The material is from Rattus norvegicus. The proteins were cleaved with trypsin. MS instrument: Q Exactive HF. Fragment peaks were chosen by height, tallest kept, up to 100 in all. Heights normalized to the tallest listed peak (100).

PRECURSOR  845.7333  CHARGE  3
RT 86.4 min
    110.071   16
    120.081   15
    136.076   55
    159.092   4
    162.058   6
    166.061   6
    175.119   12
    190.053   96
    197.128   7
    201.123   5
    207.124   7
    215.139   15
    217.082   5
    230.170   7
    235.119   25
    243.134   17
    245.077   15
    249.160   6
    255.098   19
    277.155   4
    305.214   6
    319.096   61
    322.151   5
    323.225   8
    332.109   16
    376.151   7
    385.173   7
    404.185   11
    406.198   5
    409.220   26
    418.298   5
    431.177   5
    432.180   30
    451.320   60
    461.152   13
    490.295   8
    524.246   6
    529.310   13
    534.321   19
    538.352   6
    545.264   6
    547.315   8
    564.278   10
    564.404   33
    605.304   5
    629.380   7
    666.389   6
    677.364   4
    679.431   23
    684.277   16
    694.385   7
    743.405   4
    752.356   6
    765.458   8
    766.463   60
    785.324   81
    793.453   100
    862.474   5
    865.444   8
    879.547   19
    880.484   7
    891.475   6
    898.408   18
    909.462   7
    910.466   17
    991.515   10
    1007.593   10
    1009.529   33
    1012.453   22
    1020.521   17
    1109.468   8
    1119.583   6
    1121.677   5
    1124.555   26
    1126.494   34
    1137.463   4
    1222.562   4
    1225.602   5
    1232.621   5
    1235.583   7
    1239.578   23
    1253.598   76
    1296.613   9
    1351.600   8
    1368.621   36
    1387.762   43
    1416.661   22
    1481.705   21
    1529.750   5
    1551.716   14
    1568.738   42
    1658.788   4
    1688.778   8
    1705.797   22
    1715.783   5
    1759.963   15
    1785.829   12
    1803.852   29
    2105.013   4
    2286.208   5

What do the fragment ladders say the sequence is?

Precursor: m/z 845.7333; charge: 3+; neutral mass: 2534.178 Da.

y fragments, read from the C-terminus, starting with one water and one proton (19.018):
y1 175.119: +156.101 = R
y3 409.220: +234.101 = a gap, perhaps A + Y, or F + S, or H + P
y4 524.246: +115.026 = D
y5 684.277: +160.031 = C(+57.02)
y6 785.324: +101.047 = T
y7 898.408: +113.084 = L/I
y8 1012.453: +114.045 = N
y9 1126.494: +114.041 = N
y10 1239.578: +113.084 = L/I
y11 1368.621: +129.043 = E
y12 1481.705: +113.084 = L/I
y13 1568.738: +87.033 = S
y14 1705.797: +137.059 = H
Delta (MH+ - last y): 829.39 = a gap that this step does not resolve

Stepping through the b ions from the N-terminus, beginning from a proton (1.007):
b1 190.053: +189.046 = M(+15.99) with the terminal +42.01
b2 319.096: +129.043 = E
b3 432.180: +113.084 = L/I
b4 545.264: +113.084 = L/I
b ion 1296.613: +751.349 = a gap that this step does not resolve

b 545.264 plus y 1705.797 differs from the neutral mass plus two protons by 285.13 = a gap, perhaps E + R, or V + W

What the steps support is (ac)-M(ox)ELL<gap 285.13>HSLELNNLTC(cam)D<gap 234.101>R; they leave the rest open. L is written for L/I.

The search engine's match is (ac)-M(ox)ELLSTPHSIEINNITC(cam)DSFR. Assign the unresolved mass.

285.13 = STP (calculated 285.132)
234.101 = SF (calculated 234.100)
The peptide's calculated mass is 2534.178 Da.

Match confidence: firm
Annotation:
| m/z | ion |
|---|---|
| 190.053 | b1 |
| 785.324 | y6 |
| 319.096 | b2 |
| 1568.738 | y13 |
| 1368.621 | y11 |
| 1126.494 | y9 |
| 432.180 | b3 |
| 409.220 | y3 |
| 1239.578 | y10 |
| 1012.453 | y8 |
| 1705.797 | y14 |
| 1481.705 | y12 |
| 255.098 | b2-CH4SO |
| 898.408 | y7 |
| 110.071 | imm. H |
| 684.277 | y5 |
| 120.081 | imm. F |
| 1551.716 | y13-NH3 |
| 175.119 | y1 |
| 1785.829 | y15-NH3 |
| 404.185 | a3 |
| 564.278 | internal PHSIE |
| 1296.613 | b11 |
| 1688.778 | y14-NH3 |
| 1351.600 | y11-NH3 |
| 1109.468 | y9-NH3 |
| 162.058 | a1 |
| 545.264 | b4 |
| 524.246 | y4 |
| 1232.621 | b11-CH4SO |
| 322.151 | internal PHS |
| 677.364 | internal PHSIEI |
| 1222.562 | y10-NH3 |